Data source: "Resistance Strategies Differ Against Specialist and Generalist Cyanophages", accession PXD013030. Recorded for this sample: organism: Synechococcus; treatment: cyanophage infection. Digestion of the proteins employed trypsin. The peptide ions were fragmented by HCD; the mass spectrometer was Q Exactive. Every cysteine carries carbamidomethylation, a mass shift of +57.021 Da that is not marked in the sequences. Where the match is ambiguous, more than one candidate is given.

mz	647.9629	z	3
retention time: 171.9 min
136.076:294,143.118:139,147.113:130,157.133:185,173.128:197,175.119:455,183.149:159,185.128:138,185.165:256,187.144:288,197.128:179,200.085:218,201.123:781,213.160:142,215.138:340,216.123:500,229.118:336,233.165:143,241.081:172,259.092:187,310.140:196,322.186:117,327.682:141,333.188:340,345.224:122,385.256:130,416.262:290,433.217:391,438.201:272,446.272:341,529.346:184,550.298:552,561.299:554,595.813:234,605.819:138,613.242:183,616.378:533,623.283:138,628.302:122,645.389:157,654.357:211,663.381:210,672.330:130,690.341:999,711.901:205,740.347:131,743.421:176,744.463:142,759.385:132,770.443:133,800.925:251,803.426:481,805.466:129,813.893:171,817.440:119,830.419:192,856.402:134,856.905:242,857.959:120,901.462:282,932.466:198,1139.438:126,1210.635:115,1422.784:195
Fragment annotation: {"y6": 690.341, "b2": 201.123, "y5": 561.299, "y7": 803.426, "y1": 175.119, "y4": 446.272, "y3": 333.188, "y8": 932.466, "a2": 173.128, "b6": 623.283, "y6-H2O": 672.330}
Call: LSM(ox)AGFEEEEIEDLSAR, probability 99%
Chemical formula: C81H128N20O33S
Calculated mass: 1940.8673 Da
Explained intensity: 30%
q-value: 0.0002
Observed mass: 1940.867 Da